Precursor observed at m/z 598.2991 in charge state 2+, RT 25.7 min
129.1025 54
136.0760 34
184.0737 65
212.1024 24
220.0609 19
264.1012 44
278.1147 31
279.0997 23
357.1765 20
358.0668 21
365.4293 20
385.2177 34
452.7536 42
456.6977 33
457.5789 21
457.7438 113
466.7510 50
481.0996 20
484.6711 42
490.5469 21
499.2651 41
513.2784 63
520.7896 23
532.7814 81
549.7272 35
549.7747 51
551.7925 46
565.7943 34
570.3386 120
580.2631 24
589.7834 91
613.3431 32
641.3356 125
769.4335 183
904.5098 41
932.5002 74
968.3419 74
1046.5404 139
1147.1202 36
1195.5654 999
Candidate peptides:
1) REVQQKYNM, confident
Formula: C50H82N16O16S
Organism: Homo sapiens
Observed mass: 1194.584 Da
Residues whose order the peaks leave open: R1-V3
Marked peaks:
ion	m/z
y_2	264.10
b_3	385.22
b_4	513.28
b_5	641.34
b_6	769.43
b_7	932.50
b_7++	466.75
b_8	1046.54
b_7-H2O++	457.74
a_5	613.34
parent-NH3++	589.78
int EVQ	357.18
imm(Y)	136.08

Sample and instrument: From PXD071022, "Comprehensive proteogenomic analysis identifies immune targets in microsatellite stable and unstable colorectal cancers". Sample: Homo sapiens. The sample: material: primary tumor tissue (large intestine); clinical group: colorectal adenocarcinoma; extract: HLA class I peptides (W6/32 immunoprecipitation). Sample preparation did not include digestion with a protease. The spectra were recorded on Orbitrap Ascend.